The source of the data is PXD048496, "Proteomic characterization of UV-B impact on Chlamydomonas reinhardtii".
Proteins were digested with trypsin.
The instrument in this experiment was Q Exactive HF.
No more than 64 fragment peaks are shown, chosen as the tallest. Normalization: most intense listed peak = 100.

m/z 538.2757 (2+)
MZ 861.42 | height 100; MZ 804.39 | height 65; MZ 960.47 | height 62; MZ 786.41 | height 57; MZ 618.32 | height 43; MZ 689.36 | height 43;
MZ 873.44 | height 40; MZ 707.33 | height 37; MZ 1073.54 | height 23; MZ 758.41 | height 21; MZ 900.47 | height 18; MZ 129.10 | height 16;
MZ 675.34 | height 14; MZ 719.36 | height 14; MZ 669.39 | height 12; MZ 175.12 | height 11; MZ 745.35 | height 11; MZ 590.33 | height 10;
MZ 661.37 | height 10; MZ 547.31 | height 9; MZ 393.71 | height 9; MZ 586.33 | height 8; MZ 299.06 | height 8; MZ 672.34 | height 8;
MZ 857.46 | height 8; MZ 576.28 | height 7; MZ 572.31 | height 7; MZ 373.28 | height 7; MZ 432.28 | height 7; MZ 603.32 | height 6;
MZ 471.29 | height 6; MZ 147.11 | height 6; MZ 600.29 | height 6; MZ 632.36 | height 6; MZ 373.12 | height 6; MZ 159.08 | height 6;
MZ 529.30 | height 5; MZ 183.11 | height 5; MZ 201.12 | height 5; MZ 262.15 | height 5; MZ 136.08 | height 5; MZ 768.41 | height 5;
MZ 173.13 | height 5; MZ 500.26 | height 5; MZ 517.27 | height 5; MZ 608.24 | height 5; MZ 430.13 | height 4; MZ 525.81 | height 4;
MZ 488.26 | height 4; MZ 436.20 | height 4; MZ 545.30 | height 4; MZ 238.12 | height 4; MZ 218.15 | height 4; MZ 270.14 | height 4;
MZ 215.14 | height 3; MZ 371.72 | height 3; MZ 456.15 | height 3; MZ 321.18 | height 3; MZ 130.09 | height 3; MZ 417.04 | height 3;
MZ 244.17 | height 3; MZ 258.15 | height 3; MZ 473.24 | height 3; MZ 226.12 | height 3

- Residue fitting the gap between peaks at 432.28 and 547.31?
  Spacing 115.03 -> aspartate (D), residue mass 115.03.

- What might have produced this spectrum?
  LTGPC(+57.02)DTLAK
Match confidence: 99%
Other contenders: none

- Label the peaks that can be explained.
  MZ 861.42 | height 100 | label y8; MZ 804.39 | height 65 | label y7; MZ 960.47 | height 62 | label ?; MZ 786.41 | height 57 | label ?; MZ 618.32 | height 43 | label ?; MZ 689.36 | height 43 | label ?;
MZ 873.44 | height 40 | label ?; MZ 707.33 | height 37 | label y6; MZ 1073.54 | height 23 | label ?; MZ 758.41 | height 21 | label ?; MZ 900.47 | height 18 | label ?; MZ 129.10 | height 16 | label y1-18;
MZ 675.34 | height 14 | label ?; MZ 719.36 | height 14 | label ?; MZ 669.39 | height 12 | label ?; MZ 175.12 | height 11 | label ?; MZ 745.35 | height 11 | label ?; MZ 590.33 | height 10 | label ?;
MZ 661.37 | height 10 | label ?; MZ 547.31 | height 9 | label y5; MZ 393.71 | height 9 | label ?; MZ 586.33 | height 8 | label ?; MZ 299.06 | height 8 | label ?; MZ 672.34 | height 8 | label ?;
MZ 857.46 | height 8 | label ?; MZ 576.28 | height 7 | label ?; MZ 572.31 | height 7 | label ?; MZ 373.28 | height 7 | label ?; MZ 432.28 | height 7 | label y4; MZ 603.32 | height 6 | label ?;
MZ 471.29 | height 6 | label ?; MZ 147.11 | height 6 | label y1; MZ 600.29 | height 6 | label ?; MZ 632.36 | height 6 | label ?; MZ 373.12 | height 6 | label PC(+57.02)D internal; MZ 159.08 | height 6 | label ?;
MZ 529.30 | height 5 | label y5-18; MZ 183.11 | height 5 | label ?; MZ 201.12 | height 5 | label y2-17; MZ 262.15 | height 5 | label ?; MZ 136.08 | height 5 | label ?; MZ 768.41 | height 5 | label ?;
MZ 173.13 | height 5 | label ?; MZ 500.26 | height 5 | label ?; MZ 517.27 | height 5 | label ?; MZ 608.24 | height 5 | label ?; MZ 430.13 | height 4 | label ?; MZ 525.81 | height 4 | label ?;
MZ 488.26 | height 4 | label ?; MZ 436.20 | height 4 | label ?; MZ 545.30 | height 4 | label ?; MZ 238.12 | height 4 | label ?; MZ 218.15 | height 4 | label y2; MZ 270.14 | height 4 | label ?;
MZ 215.14 | height 3 | label b2; MZ 371.72 | height 3 | label ?; MZ 456.15 | height 3 | label ?; MZ 321.18 | height 3 | label ?; MZ 130.09 | height 3 | label y1-17; MZ 417.04 | height 3 | label ?;
MZ 244.17 | height 3 | label a3; MZ 258.15 | height 3 | label ?; MZ 473.24 | height 3 | label ?; MZ 226.12 | height 3 | label ?

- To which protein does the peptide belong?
  Pherophorin domain-containing protein (CHLRE_05g238687v5, A0A2K3DT09), residues 156 to 165.

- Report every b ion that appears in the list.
  b2.

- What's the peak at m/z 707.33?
  The ion y6 accounts for m/z 707.33: the last 6 residues (CDTLAK), charge 1+.